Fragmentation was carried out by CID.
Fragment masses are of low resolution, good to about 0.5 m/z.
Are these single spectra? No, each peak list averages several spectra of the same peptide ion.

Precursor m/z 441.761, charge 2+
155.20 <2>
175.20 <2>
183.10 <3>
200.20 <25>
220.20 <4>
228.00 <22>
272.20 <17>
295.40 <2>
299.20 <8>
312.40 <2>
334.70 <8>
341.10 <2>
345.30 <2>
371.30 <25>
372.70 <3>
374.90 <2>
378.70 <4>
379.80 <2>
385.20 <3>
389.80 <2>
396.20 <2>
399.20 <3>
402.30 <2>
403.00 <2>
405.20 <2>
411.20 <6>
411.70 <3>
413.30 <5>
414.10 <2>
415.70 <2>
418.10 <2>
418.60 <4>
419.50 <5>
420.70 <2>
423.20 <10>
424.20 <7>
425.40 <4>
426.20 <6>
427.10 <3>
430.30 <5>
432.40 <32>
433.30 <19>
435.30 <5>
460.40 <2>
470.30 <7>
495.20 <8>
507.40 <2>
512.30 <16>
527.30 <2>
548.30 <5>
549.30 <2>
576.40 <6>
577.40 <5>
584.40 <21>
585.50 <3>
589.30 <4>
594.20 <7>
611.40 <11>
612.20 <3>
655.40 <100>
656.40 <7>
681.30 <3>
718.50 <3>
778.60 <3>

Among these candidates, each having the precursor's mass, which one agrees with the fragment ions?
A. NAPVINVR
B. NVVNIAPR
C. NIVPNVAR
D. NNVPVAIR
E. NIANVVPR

NIANVVPR, candidate E.

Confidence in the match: 0.99
Marked peaks:
| m/z | ion |
|---|---|
| 175.20 | y1 |
| 272.20 | y2 |
| 371.30 | y3 |
| 470.30 | y4 |
| 584.40 | y5 |
| 655.40 | y6 |
| 228.00 | b2 |
| 299.20 | b3 |
| 413.30 | b4 |
| 512.30 | b5 |
| 611.40 | b6 |
| 396.20 | b4-NH3 |
| 495.20 | b5-NH3 |
| 200.20 | a2 |
| 432.40 | prec-H2O 2+ |
| 585.50 | y5 isotope |
| 656.40 | y6 isotope |